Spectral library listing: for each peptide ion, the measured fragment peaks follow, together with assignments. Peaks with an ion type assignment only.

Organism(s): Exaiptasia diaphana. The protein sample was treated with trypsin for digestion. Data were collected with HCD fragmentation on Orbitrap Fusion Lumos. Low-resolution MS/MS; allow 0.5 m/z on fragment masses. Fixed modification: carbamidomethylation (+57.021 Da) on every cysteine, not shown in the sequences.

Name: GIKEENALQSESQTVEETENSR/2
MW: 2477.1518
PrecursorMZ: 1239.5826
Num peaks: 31
376.3 37 y3
410.3 34 b4-H2O
428.4 53 b4
505.3 25 y4
557.4 43 b5
606.4 67 y5
607.4 19 y5 13C
671.4 23 b6
725.4 28 b7-NH3
735.4 64 y6
736.5 24 y6 13C
742.5 34 b7
838.5 19 b8-NH3
855.5 38 b8
864.5 100 y7
865.5 38 y7 13C
963.5 48 y8
964.5 23 y8 13C
983.6 31 b9
1064.6 68 y9
1065.6 35 y9 13C
1154.9 50 y20++
1192.7 30 y10
1231.0 47 prec-H2O++
1279.7 89 y11
1280.7 49 y11 13C
1408.7 31 y12
1409.7 20 y12 13C
1495.8 63 y13
1496.8 40 y13 13C
1623.8 21 y14
Estimated probability: 99%

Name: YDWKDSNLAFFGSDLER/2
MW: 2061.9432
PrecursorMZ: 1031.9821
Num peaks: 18
676.7 21 y6
708.5 10 b5
800.0 10 y14++
823.7 46 y7
893.0 21 y15++
970.7 71 y8
971.7 38 y8 13C
1022.8 9 b8
1041.7 100 y9
1042.6 55 y9 13C
1154.8 40 y10
1155.7 24 y10 13C
1268.8 24 y11
1269.7 17 y11 13C
1355.8 45 y12
1356.7 34 y12 13C
1470.8 53 y13
1471.7 43 y13 13C
Estimated probability: 99%

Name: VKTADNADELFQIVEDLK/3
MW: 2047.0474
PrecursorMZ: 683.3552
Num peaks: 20
120.1 100 immonium F
129.2 42 y1-H2O
147.2 24 y1
242.2 18 y2-H2O
260.2 24 y2
504.4 23 y4
603.4 43 y5
604.4 17 y5 13C
716.5 44 y6
717.5 25 y6 13C
758.5 23 y13-H2O++
827.5 31 y7-NH3
837.6 19 b15++
844.5 28 y7
944.5 32 b9
945.5 22 b9 13C
991.6 28 y8
992.6 22 y8 13C
1057.5 28 b10
1058.5 21 b10 13C
Estimated probability: 99%

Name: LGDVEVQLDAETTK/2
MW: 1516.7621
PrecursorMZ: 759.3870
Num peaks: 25
129.2 35 y1-H2O
143.2 30 a2
147.2 20 y1
171.2 33 b2
286.3 100 b3
349.3 23 y3
357.3 50 a4
385.3 19 b4
478.3 16 y4
514.4 22 b5
549.4 33 y5
613.4 16 b6
664.4 35 y6
741.5 20 b7
777.5 46 y7
778.5 16 y7 13C
887.5 19 y8-H2O
888.5 36 y8-NH3
905.5 60 y8
906.5 23 y8 13C
1004.6 70 y9
1005.6 31 y9 13C
1115.6 16 y10-H2O
1133.6 56 y10
1134.6 32 y10 13C
Estimated probability: 99%